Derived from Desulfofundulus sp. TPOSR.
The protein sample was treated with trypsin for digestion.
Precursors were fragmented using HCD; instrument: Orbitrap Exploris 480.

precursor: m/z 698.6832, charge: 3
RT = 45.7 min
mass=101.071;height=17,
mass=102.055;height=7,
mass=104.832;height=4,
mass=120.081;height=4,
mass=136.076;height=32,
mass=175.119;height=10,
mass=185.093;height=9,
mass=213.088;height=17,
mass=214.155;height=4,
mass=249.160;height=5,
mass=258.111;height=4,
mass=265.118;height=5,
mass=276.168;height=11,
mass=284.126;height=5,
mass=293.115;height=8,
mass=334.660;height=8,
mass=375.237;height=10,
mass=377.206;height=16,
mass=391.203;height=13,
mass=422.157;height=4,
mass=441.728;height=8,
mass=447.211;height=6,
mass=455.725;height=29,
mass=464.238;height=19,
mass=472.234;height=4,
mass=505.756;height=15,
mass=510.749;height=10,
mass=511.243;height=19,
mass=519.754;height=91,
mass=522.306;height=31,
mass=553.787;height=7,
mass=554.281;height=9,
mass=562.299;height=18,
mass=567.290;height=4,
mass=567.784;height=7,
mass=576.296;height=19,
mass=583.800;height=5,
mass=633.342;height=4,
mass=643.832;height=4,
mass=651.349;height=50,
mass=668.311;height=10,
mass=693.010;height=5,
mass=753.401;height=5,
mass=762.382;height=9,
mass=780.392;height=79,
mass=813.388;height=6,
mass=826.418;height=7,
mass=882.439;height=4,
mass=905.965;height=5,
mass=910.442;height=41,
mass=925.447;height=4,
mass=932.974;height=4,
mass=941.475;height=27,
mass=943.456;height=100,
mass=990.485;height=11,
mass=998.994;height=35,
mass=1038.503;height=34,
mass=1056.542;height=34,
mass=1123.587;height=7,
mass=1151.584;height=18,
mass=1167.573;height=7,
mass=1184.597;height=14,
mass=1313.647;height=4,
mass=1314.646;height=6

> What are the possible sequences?
PDANRNLEQLYEEFVTR (prob. 0.99)

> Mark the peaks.
101.071 (imm(Q)); 102.055 (imm(E)); 120.081 (imm(F)); 136.076 (imm(Y)); 175.119 (y1); 185.093 (a2); 213.088 (b2); 258.111 (internal EQ); 265.118 (internal YE-CO); 276.168 (y2); 284.126 (b3); 293.115 (internal YE); 334.660 (b6(2+)); 375.237 (y3); 391.203 (b7(2+)); 422.157 (internal YEE); 447.211 (b8-NH3(2+)); 455.725 (b8(2+)); 472.234 (y7(2+)); 510.749 (b9-H2O(2+)); 511.243 (b9-NH3(2+)); 519.754 (b9(2+)); 522.306 (y4); 567.290 (b10-H2O(2+)); 567.784 (b10-NH3(2+)); 576.296 (b10(2+)); 583.800 (y9-H2O(2+)); 633.342 (y5-H2O); 651.349 (y5); 668.311 (b6); 693.010 (p-NH3(3+)); 762.382 (y6-H2O); 780.392 (y6); 905.965 (y14(2+)); 910.442 (b8); 925.447 (y7-H2O); 932.974 (y15-NH3(2+)); 941.475 (y15(2+)); 943.456 (y7); 990.485 (y16-NH3(2+)); 998.994 (y16(2+)); 1038.503 (b9); 1056.542 (y8); 1123.587 (a10); 1151.584 (b10); 1167.573 (y9-NH3); 1184.597 (y9); 1313.647 (y10); 1314.646 (b11)

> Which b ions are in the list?
b2, b3, b6, b7, b8, b9, b10 and b11.